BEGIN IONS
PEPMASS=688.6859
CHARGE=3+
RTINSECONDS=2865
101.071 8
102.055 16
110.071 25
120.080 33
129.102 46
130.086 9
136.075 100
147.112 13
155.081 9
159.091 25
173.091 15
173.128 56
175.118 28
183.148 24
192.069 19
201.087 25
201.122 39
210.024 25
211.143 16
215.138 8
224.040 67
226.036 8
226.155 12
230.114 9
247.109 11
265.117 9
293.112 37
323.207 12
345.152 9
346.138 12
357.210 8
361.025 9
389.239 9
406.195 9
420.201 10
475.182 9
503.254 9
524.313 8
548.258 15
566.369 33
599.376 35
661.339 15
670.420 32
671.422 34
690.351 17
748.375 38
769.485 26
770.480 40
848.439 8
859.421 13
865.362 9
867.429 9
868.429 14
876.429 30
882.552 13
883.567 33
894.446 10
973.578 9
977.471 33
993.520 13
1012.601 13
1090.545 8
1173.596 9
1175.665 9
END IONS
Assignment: TVLNTDSAATLTQSLQNMR 90%
Monoisotopic mass: 2063.0317 Da
Error: +2.0 ppm
Intensity explained: 23%
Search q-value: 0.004
Precursor neutral mass: 2063.036 Da
Ions assigned: 175.118 y1 +R | 420.201 y3 +NM | 548.258 y4 +Q | 661.339 y5 +L | 748.375 y6 +S | 876.429 y7 +Q | 977.471 y8 +T | 1090.545 y9 +L | 201.122 b2 +TV | 1173.596 y10-H2O | 173.128 a2 | 230.114 internal-SAA | 357.210 internal-AATL | 101.071 imm. Q

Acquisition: Enzyme: trypsin. Instrument = Q Exactive HF.